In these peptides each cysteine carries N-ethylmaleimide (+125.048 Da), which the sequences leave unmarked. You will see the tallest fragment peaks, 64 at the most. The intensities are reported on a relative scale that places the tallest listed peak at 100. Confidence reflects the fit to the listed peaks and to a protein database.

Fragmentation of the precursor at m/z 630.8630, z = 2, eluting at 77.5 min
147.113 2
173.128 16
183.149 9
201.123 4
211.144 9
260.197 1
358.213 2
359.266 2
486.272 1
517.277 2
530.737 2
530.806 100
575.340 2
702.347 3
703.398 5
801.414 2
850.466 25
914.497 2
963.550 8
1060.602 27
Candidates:
  SIPLFQTDVLK: 99%
Modified residues: none
Formula: C59H97N13O17
Theoretical neutral mass: 1259.7125 Da
Mass error: -0.9 ppm
Bond coverage: 8 of 10
Residues whose order the peaks leave open: S1-I2, T7-D8
What each peak is:
147.113 2 y1
173.128 16 a2
183.149 9 int IP-CO
201.123 4 b2
211.144 9 int IP
260.197 1 y2
358.213 2 int PLF
359.266 2 y3
486.272 1 int PLFQ
517.277 2 n/a
530.737 2 n/a
530.806 100 y9²⁺
575.340 2 y5
702.347 3 int PLFQTD
703.398 5 y6
801.414 2 n/a
850.466 25 y7
914.497 2 n/a
963.550 8 y8
1060.602 27 y9

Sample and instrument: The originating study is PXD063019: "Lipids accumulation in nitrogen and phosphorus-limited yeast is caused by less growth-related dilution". Species in the dataset: Yarrowia lipolytica and Rhodotorula toruloides. Sample conditions: strain: IFO0880; material: cells; method: label-free data-dependent acquisition, Orbitrap Fusion Lumos. Digestion enzyme: trypsin. The data were collected using HCD fragmentation.